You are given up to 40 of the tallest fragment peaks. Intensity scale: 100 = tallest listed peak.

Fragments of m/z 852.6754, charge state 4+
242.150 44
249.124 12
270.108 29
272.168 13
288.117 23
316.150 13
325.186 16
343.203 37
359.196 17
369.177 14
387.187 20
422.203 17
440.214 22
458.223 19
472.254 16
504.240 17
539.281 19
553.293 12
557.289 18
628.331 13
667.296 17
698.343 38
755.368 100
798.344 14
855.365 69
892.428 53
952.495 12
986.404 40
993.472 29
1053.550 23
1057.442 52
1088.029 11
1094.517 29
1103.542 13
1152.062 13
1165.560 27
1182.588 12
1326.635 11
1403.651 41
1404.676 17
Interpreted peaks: 272.168 = y2 | 472.254 = y4 | 698.343 = y6 | 755.368 = y7 | 892.428 = y8 | 993.472 = y9 | 1094.517 = y10 | 1165.560 = y11 | 1088.029 = y21²⁺ | 1152.062 = y23²⁺ | 242.150 = b3 | 343.203 = b4 | 458.223 = b5 | 557.289 = b6 | 628.331 = b7 | 369.177 = y7-H2O²⁺ | 325.186 = b4-H2O | 440.214 = b5-H2O | 539.281 = b6-H2O | 249.124 = internal TF | 270.108 = internal ATD-H2O | 288.117 = internal ATD | 316.150 = internal TDV | 387.187 = internal ATDV
Peptide candidates:
1. GLATDVATFTQGAAPGREDTGLLATTHGPEEAPR | 0.90
Modifications: none
Molecular formula: C145H231N43O52
Theoretical neutral mass: 3406.6753 Da
Precursor error: -0.8 ppm
Share of listed intensity explained: 62%
Bond coverage: 15 of 33
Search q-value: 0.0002
Protein's organism: Homo sapiens
Neutral mass: 3406.672 Da
Order not fixed by the main ion series: G1-A3, T8-Q11, G12-A13, A14-L23, P29-E30, E31-A32, P33-R34

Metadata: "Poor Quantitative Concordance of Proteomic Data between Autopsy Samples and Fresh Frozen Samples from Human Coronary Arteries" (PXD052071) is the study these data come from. Sample origin: Homo sapiens. Recorded for this sample: material: left anterior descending coronary artery, proximal segment. The peptides come from proteins digested with trypsin. The instrument in this experiment was Q Exactive HF; ions were fragmented by HCD.